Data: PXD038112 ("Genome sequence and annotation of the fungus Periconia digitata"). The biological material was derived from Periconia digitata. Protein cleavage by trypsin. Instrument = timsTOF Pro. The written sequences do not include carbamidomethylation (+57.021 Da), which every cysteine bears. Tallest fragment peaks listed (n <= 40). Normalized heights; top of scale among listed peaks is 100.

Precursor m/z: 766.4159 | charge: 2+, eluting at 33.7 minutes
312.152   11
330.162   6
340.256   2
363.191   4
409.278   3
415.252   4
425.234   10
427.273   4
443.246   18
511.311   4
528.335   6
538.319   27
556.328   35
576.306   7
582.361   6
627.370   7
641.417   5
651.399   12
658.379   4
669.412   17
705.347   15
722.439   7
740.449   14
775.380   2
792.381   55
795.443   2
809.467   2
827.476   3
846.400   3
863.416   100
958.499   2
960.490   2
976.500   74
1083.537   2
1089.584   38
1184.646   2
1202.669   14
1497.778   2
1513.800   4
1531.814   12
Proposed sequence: ESILLIASENVTSR (very high)
Modified residues: none; Formula: C65H114N18O24; Bond coverage: 9 of 13; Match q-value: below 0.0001; Protein: Serine hydroxymethyltransferase (PDIGIT_LOCUS11891, A0A9W4UPI5); Location: 38-51; Species: Periconia digitata; Observed mass: 1530.817 Da; Residues whose order the peaks leave open: E1-S2, N10-V11, T12-R14
Annotation: 312.152 = b3-18, 330.162 = b3, 340.256 = int(ILL), 363.191 = y3, 415.252 = a4, 425.234 = b4-18, 443.246 = b4, 528.335 = a5, 538.319 = b5-18, 556.328 = b5, 576.306 = y5, 641.417 = a6, 651.399 = b6-18, 658.379 = y12(2+), 669.412 = b6, 705.347 = y6, 722.439 = b7-18, 740.449 = b7, 792.381 = y7, 809.467 = b8-18, 827.476 = b8, 863.416 = y8, 958.499 = y9-18, 976.500 = y9, 1089.584 = y10, 1184.646 = y11-18, 1202.669 = y11, 1531.814 = precursor